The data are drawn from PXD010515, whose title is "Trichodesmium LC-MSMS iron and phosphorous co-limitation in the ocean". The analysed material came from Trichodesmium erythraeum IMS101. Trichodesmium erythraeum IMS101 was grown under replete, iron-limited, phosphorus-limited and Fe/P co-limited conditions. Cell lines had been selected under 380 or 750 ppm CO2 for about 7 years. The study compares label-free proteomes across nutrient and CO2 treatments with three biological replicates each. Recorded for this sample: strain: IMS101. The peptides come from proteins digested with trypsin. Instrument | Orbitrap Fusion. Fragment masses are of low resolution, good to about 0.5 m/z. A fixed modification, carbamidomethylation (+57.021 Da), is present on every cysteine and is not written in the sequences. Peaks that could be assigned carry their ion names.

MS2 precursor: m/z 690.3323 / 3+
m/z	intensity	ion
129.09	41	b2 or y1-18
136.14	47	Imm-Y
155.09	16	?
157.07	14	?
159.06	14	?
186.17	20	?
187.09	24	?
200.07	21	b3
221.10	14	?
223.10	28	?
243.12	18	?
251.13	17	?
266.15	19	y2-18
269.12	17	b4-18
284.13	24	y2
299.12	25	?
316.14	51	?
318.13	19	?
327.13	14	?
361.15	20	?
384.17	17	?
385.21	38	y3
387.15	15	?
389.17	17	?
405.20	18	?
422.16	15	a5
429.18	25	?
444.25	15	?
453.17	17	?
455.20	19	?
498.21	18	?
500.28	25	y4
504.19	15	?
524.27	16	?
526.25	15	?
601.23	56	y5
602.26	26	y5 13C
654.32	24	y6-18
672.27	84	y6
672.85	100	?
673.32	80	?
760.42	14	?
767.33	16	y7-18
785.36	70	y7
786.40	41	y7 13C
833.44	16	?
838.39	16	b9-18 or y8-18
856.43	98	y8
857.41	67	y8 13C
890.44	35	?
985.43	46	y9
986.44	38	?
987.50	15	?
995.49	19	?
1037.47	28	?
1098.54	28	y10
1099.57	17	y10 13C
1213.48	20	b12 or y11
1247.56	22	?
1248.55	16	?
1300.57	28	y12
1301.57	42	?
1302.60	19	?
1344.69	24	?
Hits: {"AGASYYGVSDLEALATDTHK": "99%"}
Modifications: none
Calculated monoisotopic mass: 2067.9749 Da
Precursor mass error: +0.1 ppm
Bonds covered: 11 of 19
Protein: Peptidase S9, prolyl oligopeptidase active site region (Tery_1371, Q115Z2)
Protein positions: 510-529
Stretches of unproven order: A1-A3, S4-V8, S9-D10, H19-K20